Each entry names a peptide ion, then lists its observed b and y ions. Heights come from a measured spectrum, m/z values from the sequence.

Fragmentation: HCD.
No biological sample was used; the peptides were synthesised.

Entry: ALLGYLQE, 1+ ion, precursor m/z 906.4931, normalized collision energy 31
185.128; 32 b2 / 276.119; 57 y2 / 298.213; 22 b3 / 355.234; 63 b4 / 389.203; 27 y3 / 518.297; 100 b5
552.266; 4 y4 / 631.381; 19 b6 / 722.372; 9 y6 / 759.440; 6 b7

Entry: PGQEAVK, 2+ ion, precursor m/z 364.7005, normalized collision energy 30
147.113; 47 y1 / 155.081; 10 b2 / 246.181; 15 y2 / 283.140; 23 b3 / 317.218; 13 y3 / 412.183; 24 b4
446.261; 11 y4 / 483.220; 30 b5 / 574.320; 11 y5 / 582.288; 3 b6 / 631.341; 100 y6

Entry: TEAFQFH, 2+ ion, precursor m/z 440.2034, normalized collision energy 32
156.077; 100 y1 / 231.098; 59 b2 / 289.640; 6 y4²⁺ / 302.135; 9 b3 / 303.145; 68 y2 / 431.204; 16 y3
578.272; 16 y4 / 649.309; 40 y5 / 778.352; 5 y6